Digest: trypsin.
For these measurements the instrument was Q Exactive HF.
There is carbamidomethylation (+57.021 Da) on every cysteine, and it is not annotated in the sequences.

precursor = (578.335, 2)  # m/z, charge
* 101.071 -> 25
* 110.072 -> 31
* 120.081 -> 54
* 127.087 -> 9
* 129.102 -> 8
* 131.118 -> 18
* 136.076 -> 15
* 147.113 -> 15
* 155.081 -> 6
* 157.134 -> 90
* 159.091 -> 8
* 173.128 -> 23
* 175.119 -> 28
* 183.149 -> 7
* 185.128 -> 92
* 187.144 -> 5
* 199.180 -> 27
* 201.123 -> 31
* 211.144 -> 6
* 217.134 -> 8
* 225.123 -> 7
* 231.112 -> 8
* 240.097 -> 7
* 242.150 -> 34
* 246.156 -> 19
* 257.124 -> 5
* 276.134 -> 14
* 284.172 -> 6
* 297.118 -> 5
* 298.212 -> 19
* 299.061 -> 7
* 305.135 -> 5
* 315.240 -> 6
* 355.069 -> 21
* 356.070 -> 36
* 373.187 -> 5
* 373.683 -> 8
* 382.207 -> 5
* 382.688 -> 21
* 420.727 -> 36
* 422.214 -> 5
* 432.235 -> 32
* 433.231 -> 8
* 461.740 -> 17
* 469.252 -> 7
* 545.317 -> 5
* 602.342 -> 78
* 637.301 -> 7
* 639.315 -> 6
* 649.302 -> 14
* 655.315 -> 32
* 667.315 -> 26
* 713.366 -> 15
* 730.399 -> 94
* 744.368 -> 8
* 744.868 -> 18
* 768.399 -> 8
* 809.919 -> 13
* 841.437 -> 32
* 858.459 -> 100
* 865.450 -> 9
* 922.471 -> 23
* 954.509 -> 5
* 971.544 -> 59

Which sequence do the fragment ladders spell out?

Precursor m/z 578.335 at 2+ works out to 1154.655 Da neutral mass.

y series | from C-terminus | start H2O + H+ (19.018):
y1 175.119: +156.101 = R
y2 246.156: +71.037 = A
y3 432.235: +186.079 = W
y4 545.317: +113.082 = L/I
y5 602.342: +57.025 = G
y6 730.399: +128.057 = Q
y7 858.459: +128.060 = Q
y8 971.544: +113.085 = L/I
How far from the last y ion to MH+? 184.12 = a mass that would fit A + L/I

For the b series, read from the N-terminus and start from a proton (1.007):
b2 185.128: +184.121 = a mass that would fit A + L/I
b3 298.212: +113.084 = L/I

What the steps support is [184.121 Da]LQQGLWAR; they leave the rest open. L = Leu or Ile.

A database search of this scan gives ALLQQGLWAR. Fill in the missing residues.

Gap 184.121 -> AL (184.121)
Its calculated mass is 1154.656 Da, and the precursor gives 1154.655.

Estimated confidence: almost certain, 99%
Explained peaks: {"y(7)": 858.459, "y(6)": 730.399, "b(2)": 185.128, "a(2)": 157.134, "y(5)": 602.342, "y(8)": 971.544, "int(LQ)": 242.150, "y(3)": 432.235, "y(7)-NH3": 841.437, "y(1)": 175.119, "imm Q": 101.071, "y(2)": 246.156, "b(3)": 298.212, "y(6)-NH3": 713.366, "imm W": 159.091, "y(8)-NH3": 954.509, "int(QQ)": 257.124, "y(4)": 545.317}
Looks chimeric with: GQHVTGSPFQFTVGPLGEGGAHK/4 at m/z 577.79, with y(1) 147.113, y(2) 284.172, b(4) 422.214, y(5) 469.252, y(7) 655.315, b(7) 667.315, y(8) 768.399, y(9) 865.450, y(10) 922.471